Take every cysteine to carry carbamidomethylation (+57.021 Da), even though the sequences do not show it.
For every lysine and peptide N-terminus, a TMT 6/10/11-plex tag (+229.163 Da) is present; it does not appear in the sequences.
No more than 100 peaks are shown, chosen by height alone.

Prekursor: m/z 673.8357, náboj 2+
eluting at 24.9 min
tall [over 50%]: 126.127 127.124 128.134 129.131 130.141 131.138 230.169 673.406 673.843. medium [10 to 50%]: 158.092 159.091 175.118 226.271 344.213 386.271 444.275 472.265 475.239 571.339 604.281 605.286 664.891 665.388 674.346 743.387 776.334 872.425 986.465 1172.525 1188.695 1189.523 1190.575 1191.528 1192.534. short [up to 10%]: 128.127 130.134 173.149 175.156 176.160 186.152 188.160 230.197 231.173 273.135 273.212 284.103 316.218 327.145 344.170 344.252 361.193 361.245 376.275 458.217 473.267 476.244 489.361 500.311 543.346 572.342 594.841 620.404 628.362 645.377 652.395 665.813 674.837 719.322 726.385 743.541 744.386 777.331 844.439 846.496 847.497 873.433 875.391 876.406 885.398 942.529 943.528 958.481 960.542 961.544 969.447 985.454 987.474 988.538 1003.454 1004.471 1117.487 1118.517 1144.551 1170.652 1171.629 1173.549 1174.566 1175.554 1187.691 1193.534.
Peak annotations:
- 175.118: y_1
- 361.193: y_2
- 475.239: y_3
- 604.281: y_4
- 719.322: y_5
- 776.334: y_6
- 875.391: y_7
- 1003.454: y_8
- 344.213: b_1
- 472.265: b_2
- 571.339: b_3
- 628.362: b_4
- 743.387: b_5
- 872.425: b_6
- 986.465: b_7
- 1172.525: b_8
- 158.092: y_1-NH3
- 344.170: y_2-NH3
- 458.217: y_3-NH3
- 985.454: y_8-H2O
- 969.447: b_7-NH3
- 316.218: a_1
- 444.275: a_2
- 543.346: a_3
- 958.481: a_7
- 1144.551: a_8
- 159.091: W immonium
- 230.169: tag ion
- 126.127: reporter ion
- 127.124: reporter ion
- 128.127: reporter ion
- 128.134: reporter ion
- 129.131: reporter ion
- 130.134: reporter ion
- 130.141: reporter ion
- 131.138: reporter ion
- 231.173: tag ion isotope
- 473.267: b_2 isotope
- 476.244: y_3 isotope
- 572.342: b_3 isotope
- 605.286: y_4 isotope
- 744.386: b_5 isotope
- 777.331: y_6 isotope
- 873.433: b_6 isotope
- 987.474: b_7 isotope
Best hit: NQVGDENWR [firm, 99%]
Mods: only the fixed ones; Chemical formula: C54[13C]4H88N17[15N]O19; Bonds covered: 8 of 8; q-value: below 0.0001; Protein match: Transportin-1 (TNPO1, Q92973); Organism: Homo sapiens; Measured neutral mass: 1345.657 Da; Residues the ladder does not order: none

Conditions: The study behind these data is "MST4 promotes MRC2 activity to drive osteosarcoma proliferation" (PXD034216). The sample is from Homo sapiens. Sample conditions: strain: SaOS-2; material: osteosarcoma cells; tmt mix: MST4 overexpression and empty vector control, three replicates each. Proteolysis was carried out with trypsin. Acquired on Orbitrap Fusion with HCD.